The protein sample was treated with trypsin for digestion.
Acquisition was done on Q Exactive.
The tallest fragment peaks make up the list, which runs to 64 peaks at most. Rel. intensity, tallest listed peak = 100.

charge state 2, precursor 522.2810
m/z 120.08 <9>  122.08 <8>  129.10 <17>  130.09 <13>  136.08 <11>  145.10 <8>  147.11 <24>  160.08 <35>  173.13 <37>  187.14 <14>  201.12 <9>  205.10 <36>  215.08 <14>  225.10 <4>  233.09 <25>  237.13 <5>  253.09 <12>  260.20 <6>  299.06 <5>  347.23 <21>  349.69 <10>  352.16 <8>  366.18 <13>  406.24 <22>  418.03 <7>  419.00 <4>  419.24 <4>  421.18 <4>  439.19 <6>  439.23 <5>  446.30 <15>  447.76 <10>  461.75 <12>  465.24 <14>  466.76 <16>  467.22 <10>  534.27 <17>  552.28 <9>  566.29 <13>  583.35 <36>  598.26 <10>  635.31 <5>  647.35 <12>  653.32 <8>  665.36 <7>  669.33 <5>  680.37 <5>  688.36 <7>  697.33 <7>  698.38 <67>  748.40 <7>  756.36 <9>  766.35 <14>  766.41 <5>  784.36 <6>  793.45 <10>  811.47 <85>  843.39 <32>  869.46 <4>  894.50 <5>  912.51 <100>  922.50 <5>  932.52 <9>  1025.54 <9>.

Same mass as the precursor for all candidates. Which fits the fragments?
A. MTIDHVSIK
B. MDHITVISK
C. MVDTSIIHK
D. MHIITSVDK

A fits best. A count of matched b and y ions gives 14 for A, 6 for B, 2 for C and 2 for D.

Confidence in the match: 99%
Ion assignments: 129.10 -> y1-H2O | 130.09 -> y1-NH3 | 147.11 -> y1 | 173.13 -> internal SI-CO | 201.12 -> internal SI | 205.10 -> a2 | 215.08 -> b2-H2O | 225.10 -> internal DH-CO | 233.09 -> b2 | 237.13 -> internal HV | 253.09 -> internal DH | 260.20 -> y2 | 347.23 -> y3 | 349.69 -> y6²⁺ | 352.16 -> internal DHV | 366.18 -> internal IDH | 406.24 -> y7²⁺ | 439.19 -> internal DHVS | 446.30 -> y4 | 447.76 -> y8-H2O²⁺ | 465.24 -> internal IDHV | 467.22 -> internal TIDH | 583.35 -> y5 | 598.26 -> b5 | 669.33 -> a6 | 680.37 -> y6-H2O | 697.33 -> b6 | 698.38 -> y6 | 766.35 -> b7-H2O | 784.36 -> b7 | 793.45 -> y7-H2O | 811.47 -> y7 | 894.50 -> y8-H2O | 912.51 -> y8